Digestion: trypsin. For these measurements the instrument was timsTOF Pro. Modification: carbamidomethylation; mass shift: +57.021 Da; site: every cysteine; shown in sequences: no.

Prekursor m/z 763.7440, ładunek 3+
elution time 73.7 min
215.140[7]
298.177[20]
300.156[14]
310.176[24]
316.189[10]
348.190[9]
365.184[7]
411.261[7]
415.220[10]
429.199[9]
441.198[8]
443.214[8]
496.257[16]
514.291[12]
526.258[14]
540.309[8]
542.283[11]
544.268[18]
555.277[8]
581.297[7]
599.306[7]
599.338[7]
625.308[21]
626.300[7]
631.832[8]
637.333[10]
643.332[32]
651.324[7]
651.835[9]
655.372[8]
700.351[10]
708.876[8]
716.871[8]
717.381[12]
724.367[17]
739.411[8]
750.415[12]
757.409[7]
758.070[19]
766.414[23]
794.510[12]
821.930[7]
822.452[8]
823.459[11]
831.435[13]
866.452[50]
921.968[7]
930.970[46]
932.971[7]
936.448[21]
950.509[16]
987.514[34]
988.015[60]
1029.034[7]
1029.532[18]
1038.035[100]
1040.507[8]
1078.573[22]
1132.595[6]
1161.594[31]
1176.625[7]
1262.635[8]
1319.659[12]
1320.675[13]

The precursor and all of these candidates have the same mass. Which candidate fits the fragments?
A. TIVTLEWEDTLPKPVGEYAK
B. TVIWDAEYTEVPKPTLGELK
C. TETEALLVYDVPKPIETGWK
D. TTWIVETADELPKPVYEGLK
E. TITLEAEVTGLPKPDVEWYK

The answer is TITLEAEVTGLPKPDVEWYK, option E. b and y ions matched in the spectrum: 2 for A, 0 for B, 3 for C, 1 for D and 15 for E.

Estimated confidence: 0.99
Annotated peaks: b2 = 215.140; b3-H2O = 298.177; int. AEV = 300.156; y2 = 310.176; b3 = 316.189; b4-H2O = 411.261; int. TLEA = 415.220; int. EAEV = 429.199; int. PDVE = 441.198; int. LEAE = 443.214; y3 = 496.257; b5-H2O = 540.309; y9^2 = 581.297; y4 = 625.308; y12^2 = 716.871; y5 = 724.367; y13-H2O^2 = 757.409; precursor-NH3^3 = 758.070; y13^2 = 766.414; y14-H2O^2 = 821.930; y15^2 = 866.452; y16-H2O^2 = 921.968; y16^2 = 930.970; y7 = 936.448; y17^2 = 987.514; y17^2+i = 988.015; y18-H2O^2 = 1029.034; y18-NH3^2 = 1029.532; y18^2 = 1038.035; y9 = 1161.594